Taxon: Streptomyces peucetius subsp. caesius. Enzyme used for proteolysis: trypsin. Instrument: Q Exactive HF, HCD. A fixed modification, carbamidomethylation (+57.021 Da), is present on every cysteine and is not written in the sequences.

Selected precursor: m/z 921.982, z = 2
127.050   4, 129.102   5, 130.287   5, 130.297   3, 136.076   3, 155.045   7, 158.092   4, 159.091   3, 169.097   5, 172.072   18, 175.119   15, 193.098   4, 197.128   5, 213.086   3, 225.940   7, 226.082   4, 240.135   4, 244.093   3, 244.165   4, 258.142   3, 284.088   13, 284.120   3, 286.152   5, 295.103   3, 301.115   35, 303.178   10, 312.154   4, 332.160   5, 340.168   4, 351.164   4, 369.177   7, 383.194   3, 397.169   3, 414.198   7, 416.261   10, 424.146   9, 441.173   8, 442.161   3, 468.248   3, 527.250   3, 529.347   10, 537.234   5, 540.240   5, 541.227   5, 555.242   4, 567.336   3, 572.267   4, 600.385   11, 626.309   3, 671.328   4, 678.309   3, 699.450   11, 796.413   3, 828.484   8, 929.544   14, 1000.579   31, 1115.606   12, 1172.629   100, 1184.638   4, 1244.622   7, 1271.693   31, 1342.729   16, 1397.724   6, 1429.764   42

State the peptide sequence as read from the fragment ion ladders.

The neutral mass calculated from the precursor m/z 921.982 and charge 2+ is 1841.949 Da.

y series from the C-terminal end, starting value H2O + H+ (19.018):
y1 175.119: +156.101 = R
y2 303.178: +128.059 = Q
y3 416.261: +113.083 = L/I
y4 529.347: +113.086 = L/I
y5 600.385: +71.038 = A
y6 699.450: +99.065 = V
y8 929.544: +230.094 = a gap that could be E + T, or M + V
y9 1000.579: +71.035 = A
y10 1115.606: +115.027 = D
y11 1172.629: +57.023 = G
y12 1271.693: +99.064 = V
y13 1342.729: +71.036 = A
y14 1429.764: +87.035 = S
Delta (MH+ - last y): 413.19 = a stretch of undetermined residues

The b series goes from the N-terminus, and its starting value is a proton (1.007):
b2 172.072: +171.065 = a gap that could be G + N
b3 301.115: +129.043 = E
b4 414.198: +113.083 = L/I
b6 572.267: +158.069 = a gap that could be A + S, or G + T

Partial sequence: (171.065 Da)ELSAVGDA(230.094 Da)VALLQR. L = Leu or Ile.

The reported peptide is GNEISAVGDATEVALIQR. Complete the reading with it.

The gap of 171.065 is GN, calculated 171.064.
The gap of 230.094 is TE, calculated 230.090.
Its calculated mass is 1841.948 Da, and the precursor gives 1841.949.

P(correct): 99%
Peak assignments: 175.119: y1 | 303.178: y2 | 416.261: y3 | 529.347: y4 | 600.385: y5 | 699.450: y6 | 929.544: y8 | 1000.579: y9 | 1115.606: y10 | 1172.629: y11 | 1271.693: y12 | 1342.729: y13 | 1429.764: y14 | 172.072: b2 | 301.115: b3 | 414.198: b4 | 572.267: b6 | 158.092: y1-NH3 | 286.152: y2-NH3 | 155.045: b2-NH3 | 284.088: b3-NH3 | 397.169: b4-NH3 | 555.242: b6-NH3 | 226.082: int. NE-H2O | 240.135: int. SAV-H2O | 244.093: int. NE | 258.142: int. SAV